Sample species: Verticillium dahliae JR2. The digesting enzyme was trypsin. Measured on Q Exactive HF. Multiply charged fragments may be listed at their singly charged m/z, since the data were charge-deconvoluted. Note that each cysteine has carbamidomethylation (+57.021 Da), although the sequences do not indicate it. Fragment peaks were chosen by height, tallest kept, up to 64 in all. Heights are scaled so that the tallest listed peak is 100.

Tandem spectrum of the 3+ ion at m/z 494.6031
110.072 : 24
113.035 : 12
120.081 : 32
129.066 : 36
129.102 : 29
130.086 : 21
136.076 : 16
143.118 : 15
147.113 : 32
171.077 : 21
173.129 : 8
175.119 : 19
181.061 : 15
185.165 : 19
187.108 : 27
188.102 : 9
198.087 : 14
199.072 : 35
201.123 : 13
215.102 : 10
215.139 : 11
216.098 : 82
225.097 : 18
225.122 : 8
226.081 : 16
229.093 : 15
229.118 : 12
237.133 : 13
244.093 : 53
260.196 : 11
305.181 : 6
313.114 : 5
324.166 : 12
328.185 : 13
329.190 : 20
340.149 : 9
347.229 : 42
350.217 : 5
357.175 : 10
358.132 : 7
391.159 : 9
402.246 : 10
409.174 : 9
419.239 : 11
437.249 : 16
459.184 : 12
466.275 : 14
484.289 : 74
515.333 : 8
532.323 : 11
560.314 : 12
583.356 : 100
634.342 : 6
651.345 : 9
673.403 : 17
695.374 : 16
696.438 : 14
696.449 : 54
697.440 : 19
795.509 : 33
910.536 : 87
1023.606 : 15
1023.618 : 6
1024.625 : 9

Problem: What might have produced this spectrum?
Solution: TNNEIDVIVHSLK
Estimated probability: 99%

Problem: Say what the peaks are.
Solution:
147.113 → y_1
260.196 → y_2
347.229 → y_3
484.289 → y_4
583.356 → y_5
696.438 → y_6
795.509 → y_7
910.536 → y_8
1023.618 → y_9
216.098 → b_2
459.184 → b_4
129.102 → y_1-H2O
130.086 → y_1-NH3
466.275 → y_4-H2O
198.087 → b_2-H2O
199.072 → b_2-NH3
313.114 → b_3-NH3
188.102 → a_2
173.129 → SL-CO internal
187.108 → DV-CO internal
201.123 → SL internal
215.102 → DV internal
225.097 → HS internal
226.081 → NE-H2O internal
229.093 → NN internal
229.118 → ID internal
237.133 → VH internal
244.093 → NE internal
324.166 → VHS internal
328.185 → IDV internal
350.217 → IVH internal
357.175 → NEI internal
437.249 → IVHS internal
110.072 → H immonium

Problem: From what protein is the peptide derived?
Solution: Porphobilinogen deaminase (BJF96_g6748, A0A2J8BZ59), residues 86 to 98.

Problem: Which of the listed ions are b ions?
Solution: b2 and b4.

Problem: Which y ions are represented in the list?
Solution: y1, y2, y3, y4, y5, y6, y7, y8 and y9.

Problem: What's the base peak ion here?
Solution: Identity of m/z 583.356: y_5 - the last 5 residues (VHSLK), charge 1+.